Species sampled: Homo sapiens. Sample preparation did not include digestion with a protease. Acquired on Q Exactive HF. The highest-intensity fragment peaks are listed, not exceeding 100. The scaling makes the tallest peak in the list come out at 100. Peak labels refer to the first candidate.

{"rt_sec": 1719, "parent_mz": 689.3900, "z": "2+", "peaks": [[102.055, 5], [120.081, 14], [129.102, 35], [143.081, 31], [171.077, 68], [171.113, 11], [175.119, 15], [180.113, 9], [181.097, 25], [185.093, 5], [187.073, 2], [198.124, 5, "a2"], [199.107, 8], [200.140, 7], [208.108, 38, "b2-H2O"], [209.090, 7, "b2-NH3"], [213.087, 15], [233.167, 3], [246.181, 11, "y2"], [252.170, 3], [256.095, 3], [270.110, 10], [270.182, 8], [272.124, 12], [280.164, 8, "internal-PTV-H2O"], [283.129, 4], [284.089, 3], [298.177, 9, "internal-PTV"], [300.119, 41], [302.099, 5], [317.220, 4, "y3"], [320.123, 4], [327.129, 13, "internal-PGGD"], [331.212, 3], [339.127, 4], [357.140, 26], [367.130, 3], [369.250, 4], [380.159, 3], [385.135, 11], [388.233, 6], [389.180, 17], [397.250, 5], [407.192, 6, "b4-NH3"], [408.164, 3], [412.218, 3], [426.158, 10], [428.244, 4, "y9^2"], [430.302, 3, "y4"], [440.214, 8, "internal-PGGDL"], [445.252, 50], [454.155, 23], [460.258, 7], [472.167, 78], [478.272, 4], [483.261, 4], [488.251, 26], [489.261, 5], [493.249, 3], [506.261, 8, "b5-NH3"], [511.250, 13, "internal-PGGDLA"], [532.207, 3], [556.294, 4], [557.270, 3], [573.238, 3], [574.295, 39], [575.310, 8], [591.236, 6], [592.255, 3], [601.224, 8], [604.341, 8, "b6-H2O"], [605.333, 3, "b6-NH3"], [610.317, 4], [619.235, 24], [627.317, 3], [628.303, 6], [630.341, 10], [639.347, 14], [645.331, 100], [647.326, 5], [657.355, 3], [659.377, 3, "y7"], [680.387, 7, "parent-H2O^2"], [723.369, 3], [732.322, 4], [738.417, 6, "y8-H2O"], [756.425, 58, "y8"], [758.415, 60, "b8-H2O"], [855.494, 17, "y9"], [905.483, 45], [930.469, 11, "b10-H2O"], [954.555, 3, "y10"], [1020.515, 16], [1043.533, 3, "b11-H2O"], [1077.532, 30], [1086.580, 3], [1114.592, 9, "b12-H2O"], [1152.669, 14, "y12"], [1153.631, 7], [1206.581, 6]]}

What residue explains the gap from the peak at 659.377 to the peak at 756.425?
That is a gap of 97.048, so it matches proline (P) (residue mass 97.053).

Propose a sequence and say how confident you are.
QPPTVVPGGDLAKV
Conf.: near certain

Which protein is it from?
Tubulin alpha-1A chain (TUBA1A, Q71U36), residues 358 to 371 (shared; other genes: 6).

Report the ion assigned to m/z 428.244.
Peak m/z 428.244 -> y9^2: the last 9 residues (VPGGDLAKV), charge 2+.

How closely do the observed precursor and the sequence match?
Theoretical m/z = 689.3905, thus error = -0.7 ppm.

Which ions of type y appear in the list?
y2, y3, y4, y7, y8, y9, y10 and y12.